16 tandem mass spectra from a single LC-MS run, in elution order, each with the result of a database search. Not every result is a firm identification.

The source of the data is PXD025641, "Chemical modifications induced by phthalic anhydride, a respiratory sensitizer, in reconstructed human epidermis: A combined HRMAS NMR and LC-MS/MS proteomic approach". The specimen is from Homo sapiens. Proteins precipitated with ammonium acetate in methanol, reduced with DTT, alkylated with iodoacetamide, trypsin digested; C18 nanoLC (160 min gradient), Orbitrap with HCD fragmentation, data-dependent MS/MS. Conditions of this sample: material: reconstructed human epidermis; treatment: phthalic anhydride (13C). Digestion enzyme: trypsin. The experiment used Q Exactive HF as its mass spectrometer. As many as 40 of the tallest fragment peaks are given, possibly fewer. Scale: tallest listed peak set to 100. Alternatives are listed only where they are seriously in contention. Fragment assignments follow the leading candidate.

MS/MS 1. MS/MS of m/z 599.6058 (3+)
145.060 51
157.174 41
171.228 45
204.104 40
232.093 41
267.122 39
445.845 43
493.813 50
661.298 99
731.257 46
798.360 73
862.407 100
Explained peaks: no assignments
Proposed sequence: none found

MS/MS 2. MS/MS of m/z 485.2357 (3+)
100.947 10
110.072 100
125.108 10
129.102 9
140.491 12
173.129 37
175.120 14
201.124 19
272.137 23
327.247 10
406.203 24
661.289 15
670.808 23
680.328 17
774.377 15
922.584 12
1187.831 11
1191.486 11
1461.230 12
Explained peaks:
y1 +R 175.120
y4 +GSS 406.203
y5++ +H 272.137
y6 +H 680.328
y13++ 670.808
b2 +LS 201.124
b8 774.377
a2 173.129
immonium H 110.072
Proposed sequence: LSGSASRN(deam)HHGSSR
Posterior probability: 70%

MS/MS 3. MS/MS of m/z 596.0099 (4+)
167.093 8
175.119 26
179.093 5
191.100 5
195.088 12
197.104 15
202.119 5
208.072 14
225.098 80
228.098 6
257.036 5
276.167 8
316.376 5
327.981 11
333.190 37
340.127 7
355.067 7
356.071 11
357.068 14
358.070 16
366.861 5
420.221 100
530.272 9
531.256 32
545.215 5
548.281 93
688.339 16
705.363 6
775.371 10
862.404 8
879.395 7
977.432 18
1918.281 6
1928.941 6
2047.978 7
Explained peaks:
y1 +R 175.119
y2 +T 276.167
y3 +G 333.190
y4 +S 420.221
y6 +RQ(deam) 705.363
b2 +SH 225.098
b3 +D 340.127
y5-H2O 531.256
y6-NH3 688.339
y7-NH3 775.371
y8-NH3 862.404
y9-NH3 977.432
a2 197.104
internal HG-CO 167.093
internal HG 195.088
Proposed sequence: SHDEDRASHGHSADSSRQ(deam)SGTR
Posterior probability: 90%
Modified residues: deamidation on Q18
Formula: C90H141N37O40
Error: -1.3 ppm
Intensity explained: 61%
Order not shown by the fragments: S1-H2, E4-S16, R17-Q18

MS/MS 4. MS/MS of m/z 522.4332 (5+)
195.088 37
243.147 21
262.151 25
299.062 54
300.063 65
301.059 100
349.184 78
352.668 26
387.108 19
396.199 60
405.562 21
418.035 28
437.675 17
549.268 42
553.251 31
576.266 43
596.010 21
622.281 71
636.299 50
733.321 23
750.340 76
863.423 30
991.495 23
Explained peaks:
y2 +SR 262.151
y3 +S 349.184
y5 +AE 549.268
y6 +S 636.299
b5 553.251
Proposed sequence: DGSRHPTSHHEDRAGHGHSAESSR via the M+1 peak
Posterior probability: 60%

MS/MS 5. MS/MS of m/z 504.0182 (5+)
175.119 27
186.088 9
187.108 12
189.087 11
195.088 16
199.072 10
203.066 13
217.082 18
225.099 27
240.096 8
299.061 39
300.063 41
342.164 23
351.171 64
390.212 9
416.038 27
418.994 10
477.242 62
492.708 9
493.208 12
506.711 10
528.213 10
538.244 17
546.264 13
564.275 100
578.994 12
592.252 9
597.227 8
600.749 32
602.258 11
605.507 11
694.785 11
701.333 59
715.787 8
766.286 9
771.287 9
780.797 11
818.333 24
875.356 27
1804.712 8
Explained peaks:
y1 +R 175.119
y5 477.242
y6 +S 564.275
y7 +H 701.333
y7++ 351.171
b2 +VS 187.108
y6-H2O 546.264
y7-H2O++ 342.164
internal SQ(deam)-CO 189.087
internal GH 195.088
internal SQ(deam)-H2O 199.072
internal DS 203.066
internal SQ(deam) 217.082
internal HS 225.099
Proposed sequence: VSQ(deam)DRDSEGHSEDSERHSGSASR
Posterior probability: 45%
Other contenders: VSQDRDSEGHSEDSERHSGSASR via the M+1 peak, probability 15%

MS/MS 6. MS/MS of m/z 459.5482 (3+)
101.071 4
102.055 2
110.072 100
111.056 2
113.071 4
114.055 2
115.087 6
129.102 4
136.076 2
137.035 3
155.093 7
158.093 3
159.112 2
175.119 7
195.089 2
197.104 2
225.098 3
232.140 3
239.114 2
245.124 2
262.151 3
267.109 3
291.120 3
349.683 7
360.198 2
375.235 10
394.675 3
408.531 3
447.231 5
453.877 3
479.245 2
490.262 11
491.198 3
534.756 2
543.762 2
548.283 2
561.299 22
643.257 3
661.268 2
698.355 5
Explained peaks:
y1 +R 175.119
y2 +S 262.151
y3 +I 375.235
y4 +D 490.262
y5 +A 561.299
y6 +H 698.355
y6++ 349.683
y9++ +AST 479.245
y10++ +E 543.762
y11+++ +H 408.531
b2 +H(ox)H 291.120
b4 +EA 491.198
y1-NH3 158.093
y2-NH3 245.124
y10-H2O++ 534.756
b6-H2O 661.268
prec-NH3+++ 453.877
internal TH 239.114
internal HE 267.109
immonium E 102.055
immonium H 110.072
Proposed sequence: H(ox)HEASTHADISR
Posterior probability: 40%
Other contenders: HH(ox)EASTHADISR, probability 35%

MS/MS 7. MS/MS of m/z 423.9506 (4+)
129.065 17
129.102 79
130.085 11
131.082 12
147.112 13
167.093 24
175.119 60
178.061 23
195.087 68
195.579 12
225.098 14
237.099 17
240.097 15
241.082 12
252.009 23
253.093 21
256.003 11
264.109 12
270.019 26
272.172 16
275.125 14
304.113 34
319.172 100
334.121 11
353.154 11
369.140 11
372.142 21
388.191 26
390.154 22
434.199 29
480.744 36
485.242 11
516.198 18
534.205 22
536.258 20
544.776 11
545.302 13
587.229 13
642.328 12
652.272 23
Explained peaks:
y1 +R 175.119
y3 +GS 319.172
y4 +D 434.199
y8++ 480.744
y9++ +Q 544.776
b2 +N(deam)H 253.093
b3 +H 390.154
b3++ 195.579
b5 +GS 534.205
y9-NH3++ 536.258
b3-H2O 372.142
b5-H2O 516.198
b6-H2O 587.229
a2 225.098
internal HG-CO 167.093
internal HG 195.087
internal HH 275.125
internal HGSA 353.154
Proposed sequence: N(deam)HHGSAQEQLRDGSR
Posterior probability: 98%
Modified residues: deamidation on N1
Formula: C66H105N27O26
Error: +0.5 ppm
Intensity explained: 55%
Order not shown by the fragments: N1-H2, G4-S5, E8-R11, G13-S14

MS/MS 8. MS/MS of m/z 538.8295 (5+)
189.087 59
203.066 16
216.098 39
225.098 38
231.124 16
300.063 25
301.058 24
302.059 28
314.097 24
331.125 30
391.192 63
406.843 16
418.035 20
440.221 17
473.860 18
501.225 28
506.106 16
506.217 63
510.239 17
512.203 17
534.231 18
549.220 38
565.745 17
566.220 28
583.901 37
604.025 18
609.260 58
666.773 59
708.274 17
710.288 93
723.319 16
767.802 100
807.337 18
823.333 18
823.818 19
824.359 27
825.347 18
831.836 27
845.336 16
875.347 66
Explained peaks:
y3 +SER 391.192
y4 +D 506.217
y6 +SD 708.274
y7 +H 845.336
y8++ +R 501.225
y9++ +E 565.745
y10++ +S 609.260
y11++ +D 666.773
y12++ +S 710.288
y12+++ 473.860
y13++ +D 767.802
y13+++ 512.203
y14++ +Q 831.836
y15++ +S 875.347
y15+++ 583.901
b2 +TS 189.087
b8-H2O 824.359
b8-NH3 825.347
internal DS 203.066
internal SQ 216.098
internal HS 225.098
internal SQD 331.125
internal SRHQ(deam) 510.239
Proposed sequence: TSRHQ(deam)GSSVSQDSDSERHSDDSER
Posterior probability: 80%
Other contenders: TSRHQGSSVSQDSDSERHSDDSER via the M+1 peak, probability 10%

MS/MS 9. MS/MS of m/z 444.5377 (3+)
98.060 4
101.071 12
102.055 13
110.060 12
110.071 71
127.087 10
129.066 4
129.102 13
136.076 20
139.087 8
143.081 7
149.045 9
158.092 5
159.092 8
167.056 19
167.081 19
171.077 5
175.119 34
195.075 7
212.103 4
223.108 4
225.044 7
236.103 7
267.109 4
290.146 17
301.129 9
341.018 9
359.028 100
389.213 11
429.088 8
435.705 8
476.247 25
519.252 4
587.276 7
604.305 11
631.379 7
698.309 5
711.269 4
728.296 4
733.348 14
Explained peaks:
y1 +R 175.119
y2 +D 290.146
y3 +V 389.213
y4 +S 476.247
y5 +Q 604.305
y6 +E 733.348
y7++ +H 435.705
b2 +(+26)-QG 212.103
b6 728.296
y1-NH3 158.092
y5-NH3 587.276
b2-NH3 195.075
b6-NH3 711.269
a1 127.087
internal HE 267.109
internal YH 301.129
immonium Q 101.071
immonium E 102.055
immonium H 110.071
immonium Y 136.076
Proposed sequence: (+26)-QGSYHEQSVDR
Posterior probability: 85%
Modified residues: an acetaldehyde adduct on the N-terminus
Error: +0.8 ppm
Intensity explained: 53%
Order not shown by the fragments: Q1-G2, S3-Y4

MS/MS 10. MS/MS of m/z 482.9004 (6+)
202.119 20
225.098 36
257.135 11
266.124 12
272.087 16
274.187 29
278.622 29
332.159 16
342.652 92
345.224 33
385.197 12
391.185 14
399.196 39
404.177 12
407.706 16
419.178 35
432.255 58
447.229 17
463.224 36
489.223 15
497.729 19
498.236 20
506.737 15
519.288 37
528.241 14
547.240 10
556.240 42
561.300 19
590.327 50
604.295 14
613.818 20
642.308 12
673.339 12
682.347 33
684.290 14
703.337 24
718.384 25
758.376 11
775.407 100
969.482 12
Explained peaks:
y2 +VR 274.187
y3 +A 345.224
y4 +S 432.255
y5 +S 519.288
y6 +A 590.327
y7 +Q 718.384
y8 +G 775.407
y10 +GH 969.482
y13++ +SGI 613.818
y14++ +H 682.347
b4 419.178
b5 +H 556.240
b5++ 278.622
b6 +Q 684.290
b6++ 342.652
b7++ +L 399.196
b8++ +Q 463.224
b9++ +S 506.737
y8-NH3 758.376
y12-H2O++ 561.300
y14-H2O++ 673.339
b9-H2O++ 497.729
a4 391.185
a5 528.241
internal SH 225.098
internal HQ 266.124
b9-H2O++ isotope 498.236
Proposed sequence: HGSHHQLQSADSSRHSGIGHGQASSAVR via the M+1 peak
Posterior probability: 95%
Modified residues: none
Formula: C116H183N47O41
Intensity explained: 81%
Order not shown by the fragments: H1-H4, A10-R14, S16-I18, G19-H20, V27-R28

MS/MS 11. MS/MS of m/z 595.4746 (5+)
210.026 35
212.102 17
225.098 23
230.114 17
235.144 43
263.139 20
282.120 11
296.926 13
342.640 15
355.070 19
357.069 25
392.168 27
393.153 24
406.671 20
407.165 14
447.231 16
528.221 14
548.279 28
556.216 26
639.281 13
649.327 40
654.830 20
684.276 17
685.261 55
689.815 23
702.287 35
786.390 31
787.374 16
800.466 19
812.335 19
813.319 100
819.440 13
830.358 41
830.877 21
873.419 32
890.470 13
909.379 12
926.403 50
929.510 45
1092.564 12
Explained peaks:
y4 447.231
y5 +T 548.279
y6 +T 649.327
y7 +H 786.390
y8 +S 873.419
y13++ 689.815
b6 702.287
b4-H2O 392.168
b4-NH3 393.153
b5-NH3 556.216
b6-H2O 684.276
b6-NH3 685.261
b6-H2O++ 342.640
b7-H2O 812.335
b7-NH3 813.319
b7-H2O++ 406.671
b7-NH3++ 407.165
b8-NH3 926.403
internal SH 225.098
internal GSH 282.120
Proposed sequence: QGSHYEQLVDRSGHSGSHHSHTTSQGR via the M+1 peak
Posterior probability: 90%
Modified residues: none
Formula: C120H182N46O44
Intensity explained: 59%
Order not shown by the fragments: Q1-E6, Q7-H14, S15-H19, S24-R27

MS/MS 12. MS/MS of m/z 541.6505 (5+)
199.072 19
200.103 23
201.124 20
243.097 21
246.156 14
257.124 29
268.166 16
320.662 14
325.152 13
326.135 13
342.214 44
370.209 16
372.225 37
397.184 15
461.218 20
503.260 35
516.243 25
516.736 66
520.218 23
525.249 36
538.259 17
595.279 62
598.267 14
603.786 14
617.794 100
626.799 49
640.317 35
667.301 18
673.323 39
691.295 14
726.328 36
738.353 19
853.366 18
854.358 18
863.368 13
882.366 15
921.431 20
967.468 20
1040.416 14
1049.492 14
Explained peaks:
y2 +AR 246.156
y4 +EQ 503.260
y5 +H 640.317
y5++ 320.662
y8 +GSH 921.431
y8++ 461.218
y9 +Q 1049.492
y9++ 525.249
y10++ +R(cit) 603.786
b17+++ 595.279
y9-H2O++ 516.243
y9-NH3++ 516.736
y12-NH3++ 673.323
b2-NH3 199.072
b10-NH3 1040.416
b10-H2O++ 520.218
b14-H2O++ 691.295
internal QA 200.103
Proposed sequence: QSESSHGWTGPSTGVR(cit)QGSHHEQAR
Posterior probability: 40%

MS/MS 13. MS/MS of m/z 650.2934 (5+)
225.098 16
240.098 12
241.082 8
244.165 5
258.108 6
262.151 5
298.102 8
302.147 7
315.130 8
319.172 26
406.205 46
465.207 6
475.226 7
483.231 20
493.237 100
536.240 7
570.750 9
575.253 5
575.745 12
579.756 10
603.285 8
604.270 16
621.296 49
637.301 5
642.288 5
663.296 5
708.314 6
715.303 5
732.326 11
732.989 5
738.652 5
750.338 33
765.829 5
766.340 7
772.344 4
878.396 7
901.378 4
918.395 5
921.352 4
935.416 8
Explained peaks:
y2 +SR 262.151
y3 +G 319.172
y4 +S 406.205
y5 +S 493.237
y6 +Q 621.296
y7 +E 750.338
y8 +Q 878.396
y9 +G 935.416
b2 +HS 225.098
y3-NH3 302.147
y5-H2O 475.226
y6-H2O 603.285
y6-NH3 604.270
y7-H2O 732.326
y9-NH3 918.395
b11-NH3++ 570.750
b12-H2O++ 663.296
internal QE-H2O 240.098
internal QE 258.108
internal GQE 315.130
Proposed sequence: HSGSRHHEAASWADSSRHSQ(deam)VGQEQSSGSR via the M+1 peak
Posterior probability: 60%
Other contenders: HSGSRHHEAASWADSSRHSQVGQEQSSGSR via the M+2 peak, probability 30%

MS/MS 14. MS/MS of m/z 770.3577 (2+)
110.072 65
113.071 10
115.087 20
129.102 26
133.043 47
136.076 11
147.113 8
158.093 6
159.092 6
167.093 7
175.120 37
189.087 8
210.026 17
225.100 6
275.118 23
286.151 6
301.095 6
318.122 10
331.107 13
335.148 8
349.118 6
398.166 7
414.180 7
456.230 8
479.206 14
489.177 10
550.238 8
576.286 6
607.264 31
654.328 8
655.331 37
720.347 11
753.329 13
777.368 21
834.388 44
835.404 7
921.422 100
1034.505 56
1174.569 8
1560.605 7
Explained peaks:
y1 +R 175.120
y2 +C(cam) 335.148
y4 +GS 479.206
y5 +A 550.238
y6 +G 607.264
y7 +L 720.347
y8 +G 777.368
y9 +G 834.388
y10 +S 921.422
y11 +L 1034.505
b2 +TS 189.087
b3 +C(cam) 349.118
y1-NH3 158.093
y2-NH3 318.122
b3-H2O 331.107
immonium C(cam) 133.043
Proposed sequence: TSC(cam)RLSGGLGAGSC(cam)R via the M+1 peak
Posterior probability: 90%
Modified residues: carbamidomethylation on C3 and carbamidomethylation on C14
Formula: C58H103N23O22S2
Intensity explained: 56%
Order not shown by the fragments: T1-S2, G12-S13

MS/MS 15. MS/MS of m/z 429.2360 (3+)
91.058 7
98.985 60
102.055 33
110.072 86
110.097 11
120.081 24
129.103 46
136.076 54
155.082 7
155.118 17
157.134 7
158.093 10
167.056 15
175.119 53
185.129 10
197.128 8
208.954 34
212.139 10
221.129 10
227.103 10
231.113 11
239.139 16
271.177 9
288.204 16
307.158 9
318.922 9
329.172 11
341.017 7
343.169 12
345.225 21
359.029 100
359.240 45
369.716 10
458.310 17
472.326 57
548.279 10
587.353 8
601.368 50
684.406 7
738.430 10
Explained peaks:
y1 +R 175.119
y2 +L 288.204
y3 +A 359.240
y4 +L 472.326
y5 +E 601.368
y6 +H 738.430
y6++ 369.716
b4 548.279
b5++ +H 343.169
y1-NH3 158.093
y2-NH3 271.177
b2-NH3 239.139
internal LA-CO 157.134
internal LA 185.129
immonium E 102.055
immonium H 110.072
immonium Y 136.076
Proposed sequence: (+26)-TKYEHELALR
Posterior probability: 80%

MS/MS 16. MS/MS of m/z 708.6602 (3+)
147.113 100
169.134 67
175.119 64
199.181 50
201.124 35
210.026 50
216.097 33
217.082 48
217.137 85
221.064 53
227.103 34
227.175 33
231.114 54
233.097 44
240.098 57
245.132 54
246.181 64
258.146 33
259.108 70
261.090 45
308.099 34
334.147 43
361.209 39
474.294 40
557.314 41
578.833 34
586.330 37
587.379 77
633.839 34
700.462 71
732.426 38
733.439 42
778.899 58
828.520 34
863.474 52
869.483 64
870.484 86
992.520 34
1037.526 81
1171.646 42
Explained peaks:
y1 +K 147.113
y2 +V 246.181
y3 +D 361.209
y4 +L 474.294
y5 +L 587.379
y6 +I 700.462
y7 +Q 828.520
Proposed sequence: C(pyrocam)EMEQQSQEYQILLDVK
Posterior probability: 35%